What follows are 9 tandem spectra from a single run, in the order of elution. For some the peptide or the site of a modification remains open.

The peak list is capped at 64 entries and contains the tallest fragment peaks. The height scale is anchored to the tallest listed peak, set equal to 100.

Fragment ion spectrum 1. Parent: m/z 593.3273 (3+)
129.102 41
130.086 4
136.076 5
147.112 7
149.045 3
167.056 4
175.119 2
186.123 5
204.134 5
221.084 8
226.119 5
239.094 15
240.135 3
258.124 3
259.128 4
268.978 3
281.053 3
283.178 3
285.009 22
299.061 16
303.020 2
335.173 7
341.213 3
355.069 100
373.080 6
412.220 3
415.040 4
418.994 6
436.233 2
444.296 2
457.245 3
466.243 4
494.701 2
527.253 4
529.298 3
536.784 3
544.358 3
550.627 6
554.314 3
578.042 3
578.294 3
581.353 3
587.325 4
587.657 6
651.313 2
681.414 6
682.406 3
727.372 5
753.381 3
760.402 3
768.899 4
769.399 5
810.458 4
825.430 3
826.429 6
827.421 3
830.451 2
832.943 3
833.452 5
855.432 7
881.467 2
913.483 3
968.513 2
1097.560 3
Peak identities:
m/z 129.102: y1-H2O+
m/z 130.086: y1-NH3+
m/z 147.112: y1+
m/z 341.213: y5++
m/z 544.358: y4+
m/z 587.325: parent-H2O+++
m/z 587.657: parent-NH3+++
m/z 681.414: y5+
m/z 727.372: b6+
m/z 810.458: y6+
m/z 832.943: y13++
m/z 833.452: y13++ isotope
m/z 855.432: b7+
m/z 968.513: b8+
m/z 1097.560: b9+
Best match: IRQAEEQIEHLQRK (90%)

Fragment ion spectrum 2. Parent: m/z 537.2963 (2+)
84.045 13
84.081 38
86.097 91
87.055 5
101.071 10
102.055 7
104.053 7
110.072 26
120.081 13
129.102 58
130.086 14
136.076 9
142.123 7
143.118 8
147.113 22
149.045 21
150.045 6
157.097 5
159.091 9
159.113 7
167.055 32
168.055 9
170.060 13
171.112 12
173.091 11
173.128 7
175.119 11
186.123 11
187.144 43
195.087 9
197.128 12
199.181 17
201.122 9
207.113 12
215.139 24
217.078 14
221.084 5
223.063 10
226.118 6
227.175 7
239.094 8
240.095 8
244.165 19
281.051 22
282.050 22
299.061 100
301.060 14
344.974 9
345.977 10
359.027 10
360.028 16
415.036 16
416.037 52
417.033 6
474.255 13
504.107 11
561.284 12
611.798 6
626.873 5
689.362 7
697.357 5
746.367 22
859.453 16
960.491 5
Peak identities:
m/z 84.045: imm. E-H2O
m/z 84.081: imm. K-NH3
m/z 86.097: imm. L/I
m/z 101.071: imm. Q
m/z 102.055: imm. E
m/z 129.102: y1-H2O+
m/z 130.086: y1-NH3+
m/z 147.113: y1+
m/z 187.144: a2+
m/z 197.128: b2-H2O+
m/z 215.139: b2+
m/z 474.255: y4+
m/z 561.284: y5+
m/z 746.367: y7+
m/z 859.453: y8+
m/z 960.491: y9+
Best match: ITIGQSPTEK (99%)

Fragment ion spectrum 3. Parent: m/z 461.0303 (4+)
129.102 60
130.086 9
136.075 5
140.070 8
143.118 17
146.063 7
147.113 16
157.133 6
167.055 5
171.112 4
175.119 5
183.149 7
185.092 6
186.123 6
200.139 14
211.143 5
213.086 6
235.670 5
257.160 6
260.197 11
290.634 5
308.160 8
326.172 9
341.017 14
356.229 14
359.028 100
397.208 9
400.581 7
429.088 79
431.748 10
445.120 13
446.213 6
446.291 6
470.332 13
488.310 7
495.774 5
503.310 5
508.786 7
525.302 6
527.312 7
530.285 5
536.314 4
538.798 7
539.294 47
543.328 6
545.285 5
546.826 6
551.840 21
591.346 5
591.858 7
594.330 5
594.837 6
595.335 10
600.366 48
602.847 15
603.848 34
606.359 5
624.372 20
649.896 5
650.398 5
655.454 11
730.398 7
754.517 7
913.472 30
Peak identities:
m/z 129.102: y1-H2O+
m/z 130.086: y1-NH3+
m/z 147.113: y1+
m/z 213.086: b2-H2O+
m/z 235.670: y4++
m/z 260.197: y2+
m/z 326.172: b3-H2O+
m/z 397.208: b4-H2O+
m/z 400.581: y11+++
m/z 446.213: internal PPNH
m/z 446.291: y8++
m/z 470.332: y4+
m/z 503.310: y9++
m/z 525.302: b5-H2O+
m/z 543.328: y10-NH3++
m/z 545.285: internal PPNHV
m/z 551.840: y10++
m/z 591.858: y11-NH3++
m/z 600.366: y11++
m/z 624.372: b6-H2O+
m/z 649.896: y12++
m/z 650.398: y12++ isotope
m/z 655.454: y6+
m/z 754.517: y7+
Best match: ETLAKVPPNHVGKPLLK (99%)

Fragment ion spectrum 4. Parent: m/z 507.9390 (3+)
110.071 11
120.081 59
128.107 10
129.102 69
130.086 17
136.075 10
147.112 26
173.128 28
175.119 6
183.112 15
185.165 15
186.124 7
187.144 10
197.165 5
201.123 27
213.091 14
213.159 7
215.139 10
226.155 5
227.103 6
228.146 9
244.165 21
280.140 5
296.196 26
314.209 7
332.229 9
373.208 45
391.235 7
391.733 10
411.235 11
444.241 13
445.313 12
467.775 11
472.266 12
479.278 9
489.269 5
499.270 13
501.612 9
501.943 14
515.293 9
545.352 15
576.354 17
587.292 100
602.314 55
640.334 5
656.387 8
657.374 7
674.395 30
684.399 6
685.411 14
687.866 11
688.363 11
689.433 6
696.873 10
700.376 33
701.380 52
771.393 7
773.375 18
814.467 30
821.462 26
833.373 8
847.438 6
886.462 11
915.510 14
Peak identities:
m/z 129.102: y1-H2O+
m/z 130.086: y1-NH3+
m/z 147.112: y1+
m/z 332.229: y3+
m/z 445.313: y4+
m/z 576.354: y5+
m/z 640.334: b6-CH4SO+
m/z 689.433: y6+
m/z 833.373: b7+
Best match: M[+15.9949]EKEGLEIMIGKK (90%)
Likely interfering peptide: VTLVSAAPEK, 2+, precursor 507.80. Ions: b2+ 201.123, b3+ 314.209, y3+ 373.208, y6+ 602.314, y7+ 701.380, y8+ 814.467, y9+ 915.510

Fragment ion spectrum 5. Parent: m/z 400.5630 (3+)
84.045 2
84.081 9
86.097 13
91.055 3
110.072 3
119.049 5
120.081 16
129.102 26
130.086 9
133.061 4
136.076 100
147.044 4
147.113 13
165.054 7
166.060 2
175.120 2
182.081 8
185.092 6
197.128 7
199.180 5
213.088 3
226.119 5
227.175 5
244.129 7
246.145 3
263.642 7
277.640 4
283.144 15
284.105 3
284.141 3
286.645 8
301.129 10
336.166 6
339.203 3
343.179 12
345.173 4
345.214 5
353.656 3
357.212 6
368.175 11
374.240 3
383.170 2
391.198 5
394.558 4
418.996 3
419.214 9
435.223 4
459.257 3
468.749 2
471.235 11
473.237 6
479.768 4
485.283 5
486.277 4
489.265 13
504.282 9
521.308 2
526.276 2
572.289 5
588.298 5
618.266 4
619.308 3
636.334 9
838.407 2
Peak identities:
m/z 84.045: imm. Q-NH3
m/z 84.081: imm. K-NH3
m/z 86.097: imm. L/I
m/z 129.102: y1-H2O+
m/z 130.086: y1-NH3+
m/z 147.113: y1+
m/z 394.558: parent-H2O+++
m/z 419.214: b7-H2O++
m/z 468.749: b8-H2O++
m/z 479.768: y8++
m/z 838.407: b7-NH3+
Best match: QLNLRDDVVK (60%)

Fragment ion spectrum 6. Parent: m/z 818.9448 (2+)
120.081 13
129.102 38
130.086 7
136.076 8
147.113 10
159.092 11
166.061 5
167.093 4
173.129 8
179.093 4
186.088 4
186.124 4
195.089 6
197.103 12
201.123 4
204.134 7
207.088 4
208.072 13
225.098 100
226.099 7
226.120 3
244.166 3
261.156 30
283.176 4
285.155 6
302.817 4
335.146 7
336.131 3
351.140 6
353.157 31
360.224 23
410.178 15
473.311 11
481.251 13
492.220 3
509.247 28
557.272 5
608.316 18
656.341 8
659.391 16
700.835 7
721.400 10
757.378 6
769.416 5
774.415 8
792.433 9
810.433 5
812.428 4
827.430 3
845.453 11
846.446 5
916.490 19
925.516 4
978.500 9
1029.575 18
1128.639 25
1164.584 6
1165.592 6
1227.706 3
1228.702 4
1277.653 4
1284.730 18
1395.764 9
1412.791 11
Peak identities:
m/z 129.102: y1-H2O+
m/z 130.086: y1-NH3+
m/z 147.113: y1+
m/z 159.092: imm. W
m/z 186.088: internal QG
m/z 186.124: y2-H2O+
m/z 197.103: a2+
m/z 204.134: y2+
m/z 207.088: b2-H2O+
m/z 225.098: b2+
m/z 261.156: y3+
m/z 285.155: internal QGV
m/z 335.146: b3-H2O+
m/z 336.131: b3-NH3+
m/z 353.157: b3+
m/z 360.224: y4+
m/z 410.178: b4+
m/z 473.311: y5+
m/z 481.251: a5+
m/z 492.220: b5-NH3+
m/z 509.247: b5+
m/z 608.316: b6+
m/z 659.391: y6+
m/z 721.400: b7+
m/z 774.415: y7+
m/z 792.433: b8+
m/z 810.433: parent-NH3++
m/z 845.453: y8+
m/z 846.446: b9-NH3+
m/z 916.490: y9+
m/z 978.500: b10+
m/z 1029.575: y10+
m/z 1128.639: y11+
m/z 1164.584: b11+
m/z 1165.592: b11+ isotope
m/z 1227.706: y12+
m/z 1228.702: y12+ isotope
m/z 1277.653: b12+
m/z 1284.730: y13+
m/z 1395.764: y14-NH3+
m/z 1412.791: y14+
Best match: SHQGVVIAADWLVGGK (99%)

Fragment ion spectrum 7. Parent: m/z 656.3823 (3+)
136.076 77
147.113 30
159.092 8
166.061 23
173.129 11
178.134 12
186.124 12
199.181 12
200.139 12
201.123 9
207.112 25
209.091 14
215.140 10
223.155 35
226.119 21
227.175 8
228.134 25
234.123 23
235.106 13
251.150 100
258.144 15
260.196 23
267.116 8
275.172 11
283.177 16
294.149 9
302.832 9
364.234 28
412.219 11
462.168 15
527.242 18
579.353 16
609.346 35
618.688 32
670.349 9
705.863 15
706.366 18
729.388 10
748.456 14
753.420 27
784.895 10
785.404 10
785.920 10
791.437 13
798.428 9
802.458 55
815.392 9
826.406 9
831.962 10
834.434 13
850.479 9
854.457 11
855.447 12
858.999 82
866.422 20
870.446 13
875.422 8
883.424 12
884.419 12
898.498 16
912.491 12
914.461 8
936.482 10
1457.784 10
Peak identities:
m/z 147.113: y1+
m/z 223.155: a2+
m/z 251.150: b2+
m/z 260.196: y2+
m/z 364.234: b3+
m/z 579.353: y9++
m/z 618.688: y15+++
m/z 802.458: y13++
m/z 850.479: y14-NH3++
m/z 858.999: y14++
Best match: LHLGFIEIREKLEELK (90%)

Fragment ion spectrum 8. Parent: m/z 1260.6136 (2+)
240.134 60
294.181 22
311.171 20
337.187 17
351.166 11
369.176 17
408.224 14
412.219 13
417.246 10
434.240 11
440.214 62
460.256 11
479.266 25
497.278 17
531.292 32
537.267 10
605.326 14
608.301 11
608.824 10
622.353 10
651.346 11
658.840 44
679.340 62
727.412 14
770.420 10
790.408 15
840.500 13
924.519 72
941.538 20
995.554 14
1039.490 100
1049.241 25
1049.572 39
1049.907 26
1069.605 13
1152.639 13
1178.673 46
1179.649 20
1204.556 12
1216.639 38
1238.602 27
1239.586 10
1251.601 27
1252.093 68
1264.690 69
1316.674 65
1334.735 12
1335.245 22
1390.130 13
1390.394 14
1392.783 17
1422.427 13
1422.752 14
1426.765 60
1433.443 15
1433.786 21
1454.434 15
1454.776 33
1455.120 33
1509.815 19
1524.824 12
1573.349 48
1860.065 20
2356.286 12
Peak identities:
m/z 605.326: y5-NH3+
m/z 622.353: y5+
m/z 658.840: y11++
m/z 1039.490: y19++
m/z 1204.556: b12+
m/z 1251.601: parent-H2O++
m/z 1252.093: parent-NH3++
m/z 1316.674: y11+
Best match: TIIDMSSANGVDYVIMGMPHRGR (60%)

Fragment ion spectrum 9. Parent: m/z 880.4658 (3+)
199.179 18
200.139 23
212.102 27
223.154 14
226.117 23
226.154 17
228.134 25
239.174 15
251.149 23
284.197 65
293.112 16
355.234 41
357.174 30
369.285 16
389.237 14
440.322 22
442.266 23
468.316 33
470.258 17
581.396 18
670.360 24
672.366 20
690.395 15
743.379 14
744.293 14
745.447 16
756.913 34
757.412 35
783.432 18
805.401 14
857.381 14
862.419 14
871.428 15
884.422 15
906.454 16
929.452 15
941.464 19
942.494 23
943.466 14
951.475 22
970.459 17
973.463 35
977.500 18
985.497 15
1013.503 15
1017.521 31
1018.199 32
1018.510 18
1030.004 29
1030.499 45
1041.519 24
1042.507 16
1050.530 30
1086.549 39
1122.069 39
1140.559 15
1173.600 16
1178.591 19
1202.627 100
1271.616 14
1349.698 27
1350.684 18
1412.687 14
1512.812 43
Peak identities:
m/z 284.197: b3+
m/z 355.234: internal GLLA
m/z 357.174: internal INE
m/z 389.237: y3+
m/z 440.322: a5+
m/z 468.316: b5+
m/z 470.258: internal LINE
m/z 581.396: b6+
m/z 690.395: y6+
m/z 973.463: y17++
m/z 977.500: y9+
m/z 1030.004: y18++
m/z 1030.499: y18++ isotope
m/z 1086.549: y19++
m/z 1122.069: y20++
m/z 1173.600: b22-H2O++
m/z 1178.591: y21++
m/z 1202.627: y11+
m/z 1349.698: y12+
Best match: LGLLALINEESHFPQATDSTLLEK (90%)

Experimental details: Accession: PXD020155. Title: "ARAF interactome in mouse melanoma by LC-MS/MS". Sample source (organism): Mus musculus. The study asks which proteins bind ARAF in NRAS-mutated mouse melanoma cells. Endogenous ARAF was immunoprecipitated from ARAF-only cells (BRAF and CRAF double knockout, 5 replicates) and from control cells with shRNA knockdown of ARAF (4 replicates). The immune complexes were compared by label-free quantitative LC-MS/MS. Conditions of this sample: strain: NRAS-mutated mouse melanoma cells; material: cultured melanoma cells; medium: HAM F-12 with 10% fetal bovine serum; extract: anti-ARAF immunoprecipitation, on-bead tryptic digest. Digested with trypsin. Setup: Q Exactive HF-X, HCD.